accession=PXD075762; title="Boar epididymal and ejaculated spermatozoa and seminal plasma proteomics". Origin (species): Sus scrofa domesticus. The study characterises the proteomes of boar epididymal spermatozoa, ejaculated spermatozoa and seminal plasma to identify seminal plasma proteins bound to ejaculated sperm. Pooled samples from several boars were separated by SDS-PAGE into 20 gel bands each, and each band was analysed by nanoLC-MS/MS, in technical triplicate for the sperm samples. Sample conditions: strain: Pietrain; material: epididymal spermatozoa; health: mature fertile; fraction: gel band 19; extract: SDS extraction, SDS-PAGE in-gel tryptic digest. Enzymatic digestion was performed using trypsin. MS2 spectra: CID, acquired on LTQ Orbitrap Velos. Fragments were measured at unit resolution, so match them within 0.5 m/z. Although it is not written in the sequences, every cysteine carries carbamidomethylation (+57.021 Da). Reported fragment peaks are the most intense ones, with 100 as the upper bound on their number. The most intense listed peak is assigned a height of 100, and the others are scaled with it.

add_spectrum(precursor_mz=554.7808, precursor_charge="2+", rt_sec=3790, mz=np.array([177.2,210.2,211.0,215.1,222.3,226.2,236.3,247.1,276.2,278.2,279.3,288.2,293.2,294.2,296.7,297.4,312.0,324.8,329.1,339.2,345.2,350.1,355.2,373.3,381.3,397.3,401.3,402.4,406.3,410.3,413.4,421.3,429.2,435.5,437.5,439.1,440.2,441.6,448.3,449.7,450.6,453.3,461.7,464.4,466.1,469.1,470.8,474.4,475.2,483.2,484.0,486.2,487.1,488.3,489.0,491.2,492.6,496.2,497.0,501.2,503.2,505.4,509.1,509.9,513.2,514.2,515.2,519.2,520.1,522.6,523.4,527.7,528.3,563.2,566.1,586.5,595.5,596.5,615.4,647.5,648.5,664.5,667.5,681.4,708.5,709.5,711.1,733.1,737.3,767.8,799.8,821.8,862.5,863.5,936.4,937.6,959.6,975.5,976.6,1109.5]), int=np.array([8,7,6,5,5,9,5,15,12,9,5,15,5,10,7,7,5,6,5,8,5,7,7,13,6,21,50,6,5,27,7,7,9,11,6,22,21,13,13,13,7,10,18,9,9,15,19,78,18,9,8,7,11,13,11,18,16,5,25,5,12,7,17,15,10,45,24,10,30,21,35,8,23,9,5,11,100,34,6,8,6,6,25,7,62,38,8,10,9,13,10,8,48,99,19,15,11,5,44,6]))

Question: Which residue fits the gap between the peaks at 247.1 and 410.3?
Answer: The distance between the peaks is 163.2, which fits the residue mass of tyrosine (Y), 163.1.

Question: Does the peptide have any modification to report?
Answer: No modification to report.

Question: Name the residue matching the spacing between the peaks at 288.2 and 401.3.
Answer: The residue matching the gap of 113.1 is leucine or isoleucine (L/I), residue mass 113.1.

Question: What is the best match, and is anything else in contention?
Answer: DGDILGKYID, probability 99%

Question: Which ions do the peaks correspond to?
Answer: 247.1: y2 | 410.3: y3 | 595.5: y5 | 708.5: y6 | 288.2: b3 | 401.3: b4 | 862.5: b8 | 976.6: y9-NH3 | 681.4: b7-H2O | 373.3: a4 | 402.4: b4 M+1 | 596.5: y5 M+1

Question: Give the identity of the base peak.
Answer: The ion y5 gives the peak at m/z 595.5; it corresponds to the last 5 residues (GKYID), charge 1+.

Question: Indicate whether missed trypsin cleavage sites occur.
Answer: 1; cleavage was missed after K7.

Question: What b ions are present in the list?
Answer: b3, b4 and b8.